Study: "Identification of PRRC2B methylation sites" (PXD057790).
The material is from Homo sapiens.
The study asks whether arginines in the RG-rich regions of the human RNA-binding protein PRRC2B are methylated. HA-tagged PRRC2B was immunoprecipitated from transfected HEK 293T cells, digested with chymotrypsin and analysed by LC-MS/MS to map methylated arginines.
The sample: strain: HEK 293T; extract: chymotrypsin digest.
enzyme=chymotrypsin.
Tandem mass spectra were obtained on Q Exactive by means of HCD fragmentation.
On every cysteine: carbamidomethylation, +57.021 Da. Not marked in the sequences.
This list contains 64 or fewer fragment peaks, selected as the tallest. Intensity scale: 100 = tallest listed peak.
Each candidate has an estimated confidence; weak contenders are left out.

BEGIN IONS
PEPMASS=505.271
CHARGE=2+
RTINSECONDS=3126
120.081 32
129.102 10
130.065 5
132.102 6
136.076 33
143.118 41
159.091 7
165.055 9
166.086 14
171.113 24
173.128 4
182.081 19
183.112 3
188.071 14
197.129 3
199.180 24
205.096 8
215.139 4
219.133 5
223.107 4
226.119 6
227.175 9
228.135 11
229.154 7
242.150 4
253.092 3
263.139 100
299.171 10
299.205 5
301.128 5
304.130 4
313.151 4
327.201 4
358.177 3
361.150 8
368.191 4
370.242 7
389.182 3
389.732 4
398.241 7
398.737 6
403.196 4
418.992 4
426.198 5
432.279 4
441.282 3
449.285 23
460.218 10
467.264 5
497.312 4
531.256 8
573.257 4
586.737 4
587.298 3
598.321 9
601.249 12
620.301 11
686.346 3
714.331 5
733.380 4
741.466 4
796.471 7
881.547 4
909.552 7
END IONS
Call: AVAGVVSYPF
How sure: 99%
PTMs: none
Share of listed intensity explained: 47%
Cleavages seen: 8 of 9
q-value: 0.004
Source protein: ADP/ATP translocase 3 (SLC25A6, P12236)
Position in protein: 222-231
Protein's organism: Homo sapiens
Observed mass: 1008.527 Da
Specificity: one end was not made by the enzyme
Order not fixed by the main ion series: A1-V2
What each peak is: 263.139 y2, 143.118 a2, 136.076 immonium Y, 120.081 immonium F, 171.113 b2, 166.086 y1, 228.135 int(VAG), 299.171 b4, 398.241 b5, 370.242 a5, 426.198 y3, 327.201 int(VAGV), 497.312 b6, 242.150 b3